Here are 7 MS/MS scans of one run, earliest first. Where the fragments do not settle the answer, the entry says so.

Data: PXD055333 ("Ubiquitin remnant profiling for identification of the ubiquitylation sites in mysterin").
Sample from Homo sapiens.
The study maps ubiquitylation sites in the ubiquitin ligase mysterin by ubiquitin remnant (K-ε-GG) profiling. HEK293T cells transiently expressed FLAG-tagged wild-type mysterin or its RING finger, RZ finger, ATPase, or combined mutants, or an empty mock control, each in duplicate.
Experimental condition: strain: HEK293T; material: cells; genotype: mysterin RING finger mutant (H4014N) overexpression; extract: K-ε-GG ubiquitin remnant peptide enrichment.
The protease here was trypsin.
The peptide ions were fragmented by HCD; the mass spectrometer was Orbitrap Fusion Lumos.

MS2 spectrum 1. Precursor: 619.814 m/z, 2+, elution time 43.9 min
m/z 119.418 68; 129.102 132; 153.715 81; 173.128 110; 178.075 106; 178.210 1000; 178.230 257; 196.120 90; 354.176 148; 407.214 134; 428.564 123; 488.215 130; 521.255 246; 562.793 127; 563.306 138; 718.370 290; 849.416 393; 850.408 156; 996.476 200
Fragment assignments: 129.102 y1-H2O; 521.255 b3; 718.370 y7; 849.416 y8; 996.476 y9
Top hit: K[GG]FMGTELNGK (very likely, 90%)

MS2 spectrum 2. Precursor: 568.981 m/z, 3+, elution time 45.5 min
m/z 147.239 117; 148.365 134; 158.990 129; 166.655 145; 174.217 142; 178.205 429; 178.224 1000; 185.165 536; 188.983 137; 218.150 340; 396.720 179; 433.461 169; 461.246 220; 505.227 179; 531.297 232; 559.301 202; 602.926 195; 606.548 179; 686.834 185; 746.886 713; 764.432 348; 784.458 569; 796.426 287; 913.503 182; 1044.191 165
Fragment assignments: 185.165 a2; 218.150 y2; 396.720 b6²⁺; 461.246 b7²⁺; 746.886 y13²⁺; 784.458 y8; 796.426 y14²⁺; 913.503 y9
Top hit: IVK[GG]EAHEPLAVADAK (very likely, 90%)

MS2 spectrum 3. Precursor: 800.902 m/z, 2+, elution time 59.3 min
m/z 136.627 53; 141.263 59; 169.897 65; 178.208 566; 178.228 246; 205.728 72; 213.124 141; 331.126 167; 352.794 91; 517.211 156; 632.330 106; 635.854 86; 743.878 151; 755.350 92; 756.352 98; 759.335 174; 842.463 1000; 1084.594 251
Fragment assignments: 331.126 b3; 517.211 b4; 632.330 y5; 635.854 y9²⁺; 759.335 b5; 842.463 y7; 1084.594 y8
Top hit: SDQWK[GG]PLNLEEK (very likely, 90%)

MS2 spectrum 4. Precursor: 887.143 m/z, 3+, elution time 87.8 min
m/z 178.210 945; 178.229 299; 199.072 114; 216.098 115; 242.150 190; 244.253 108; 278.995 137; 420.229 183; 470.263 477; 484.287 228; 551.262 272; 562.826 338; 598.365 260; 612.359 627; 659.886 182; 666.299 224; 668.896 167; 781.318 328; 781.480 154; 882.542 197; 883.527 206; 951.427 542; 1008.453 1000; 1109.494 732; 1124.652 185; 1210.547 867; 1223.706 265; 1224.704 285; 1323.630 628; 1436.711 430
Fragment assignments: 216.098 int TGG; 242.150 b2; 420.229 y3; 484.287 b3; 551.262 y4; 562.826 b10²⁺; 612.359 b11²⁺; 659.886 b12-H2O²⁺; 666.299 y5; 668.896 b12²⁺; 781.318 y6; 781.480 b6; 882.542 b7; 883.527 b17²⁺; 951.427 y8; 1008.453 y9; 1109.494 y10; 1124.652 b10; 1210.547 y11; 1223.706 b11; 1224.704 b11 iso1; 1323.630 y12; 1436.711 y13
Top hit: IQK[GG]ILATGANVILTTGGIDDMC[Carbamidomethyl]LK (near certain, 99%)

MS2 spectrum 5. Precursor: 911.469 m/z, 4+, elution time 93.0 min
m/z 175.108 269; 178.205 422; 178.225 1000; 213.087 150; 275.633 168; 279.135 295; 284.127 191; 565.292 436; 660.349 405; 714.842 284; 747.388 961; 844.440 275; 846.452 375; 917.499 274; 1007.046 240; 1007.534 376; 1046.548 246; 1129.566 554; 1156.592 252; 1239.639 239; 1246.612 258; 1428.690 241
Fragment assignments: 175.108 a2; 213.087 int DP; 565.292 y11²⁺; 660.349 y6; 714.842 y14²⁺; 747.388 y7; 846.452 y8; 917.499 y9; 1007.046 b17-NH3²⁺; 1129.566 y11; 1428.690 y14
Top hit: TTPELEIVLQK[GG]VHELQGNAPSDPDAVSAEEALK (toss-up, 60%); else something unlisted (toss-up, 40%)

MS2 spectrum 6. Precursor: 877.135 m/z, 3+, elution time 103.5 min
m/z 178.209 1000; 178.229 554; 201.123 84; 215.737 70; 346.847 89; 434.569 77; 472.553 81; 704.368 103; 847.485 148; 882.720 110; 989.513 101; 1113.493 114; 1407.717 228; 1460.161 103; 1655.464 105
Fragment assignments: 201.123 b2; 704.368 y12²⁺; 847.485 y7; 1407.717 y12
Top hit: SLYK[GG]GLLSVFPADYNPLLFTEK (toss-up, 60%); else something unlisted (toss-up, 40%)

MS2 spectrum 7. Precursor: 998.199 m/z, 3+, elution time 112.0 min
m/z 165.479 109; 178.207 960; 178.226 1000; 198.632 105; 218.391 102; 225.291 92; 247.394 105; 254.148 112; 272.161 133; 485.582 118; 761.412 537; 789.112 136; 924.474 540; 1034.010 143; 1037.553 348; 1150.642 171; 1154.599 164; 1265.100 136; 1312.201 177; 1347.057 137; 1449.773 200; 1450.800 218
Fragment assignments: 254.148 b3-H2O; 272.161 b3; 761.412 y6; 924.474 y7; 1037.553 y8; 1150.642 y9
Top hit: GLTVDSILQTDDATLGK[GG]LIYPVGFWR (toss-up, 60%); else something unlisted (toss-up, 40%)